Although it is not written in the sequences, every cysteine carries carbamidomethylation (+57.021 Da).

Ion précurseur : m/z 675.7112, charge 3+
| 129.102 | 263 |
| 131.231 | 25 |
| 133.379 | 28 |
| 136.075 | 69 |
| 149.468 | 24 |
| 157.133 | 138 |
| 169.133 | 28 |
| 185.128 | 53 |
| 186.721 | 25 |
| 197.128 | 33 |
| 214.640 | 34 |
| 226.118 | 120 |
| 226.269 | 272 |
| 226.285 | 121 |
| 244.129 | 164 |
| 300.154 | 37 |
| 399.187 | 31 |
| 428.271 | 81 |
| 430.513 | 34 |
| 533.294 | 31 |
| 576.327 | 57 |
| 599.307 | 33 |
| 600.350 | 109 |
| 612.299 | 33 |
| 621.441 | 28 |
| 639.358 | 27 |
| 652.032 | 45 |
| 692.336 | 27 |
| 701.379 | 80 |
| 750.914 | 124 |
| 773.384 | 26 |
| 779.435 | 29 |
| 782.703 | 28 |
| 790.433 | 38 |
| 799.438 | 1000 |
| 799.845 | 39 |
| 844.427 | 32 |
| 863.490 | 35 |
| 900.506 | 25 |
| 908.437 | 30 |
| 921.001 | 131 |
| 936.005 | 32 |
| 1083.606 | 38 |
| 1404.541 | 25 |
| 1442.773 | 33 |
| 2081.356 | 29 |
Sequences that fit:
1. ALDKPVSDVTVLMLDRPR - 90%
Molecular formula: C88H153N25O27S
Intensity explained: 61%
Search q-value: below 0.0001
Measured neutral mass: 2024.112 Da
Stretches of unproven order: K4-P5, S7-D8, V9-V11, L12-D15, R16-R18
Peak identities:
| 129.102 | 263 | (none)
| 131.231 | 25 | (none)
| 133.379 | 28 | (none)
| 136.075 | 69 | (none)
| 149.468 | 24 | (none)
| 157.133 | 138 | (a2)
| 169.133 | 28 | (internal-PV-CO)
| 185.128 | 53 | (b2)
| 186.721 | 25 | (none)
| 197.128 | 33 | (internal-PV)
| 214.640 | 34 | (y3²⁺)
| 226.118 | 120 | (none)
| 226.269 | 272 | (none)
| 226.285 | 121 | (none)
| 244.129 | 164 | (internal-DK)
| 300.154 | 37 | (b3)
| 399.187 | 31 | (internal-PVSD)
| 428.271 | 81 | (y3)
| 430.513 | 34 | (none)
| 533.294 | 31 | (none)
| 576.327 | 57 | (none)
| 599.307 | 33 | (internal-PVSDVT)
| 600.350 | 109 | (y10²⁺)
| 612.299 | 33 | (none)
| 621.441 | 28 | (none)
| 639.358 | 27 | (y5-NH3)
| 652.032 | 45 | (y17³⁺)
| 692.336 | 27 | (none)
| 701.379 | 80 | (y12²⁺)
| 750.914 | 124 | (y13²⁺)
| 773.384 | 26 | (none)
| 779.435 | 29 | (none)
| 782.703 | 28 | (none)
| 790.433 | 38 | (b15-H2O²⁺)
| 799.438 | 1000 | (b15²⁺)
| 799.845 | 39 | (none)
| 844.427 | 32 | (none)
| 863.490 | 35 | (y15²⁺)
| 900.506 | 25 | (y7)
| 908.437 | 30 | (none)
| 921.001 | 131 | (y16²⁺)
| 936.005 | 32 | (none)
| 1083.606 | 38 | (y9-NH3)
| 1404.541 | 25 | (none)
| 1442.773 | 33 | (none)
| 2081.356 | 29 | (none)

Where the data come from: Organisms in this study: Synechocystis sp. PCC 6803 and Chlamydomonas reinhardtii. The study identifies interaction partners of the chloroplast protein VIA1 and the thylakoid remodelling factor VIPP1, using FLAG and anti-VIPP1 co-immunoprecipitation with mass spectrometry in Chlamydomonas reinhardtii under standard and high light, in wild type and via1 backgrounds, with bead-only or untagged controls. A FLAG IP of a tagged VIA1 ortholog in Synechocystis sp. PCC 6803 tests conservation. Recorded for this sample: extract: co-immunoprecipitation eluate, in-gel trypsin digest. Digestion: trypsin. Fragmentation used: HCD.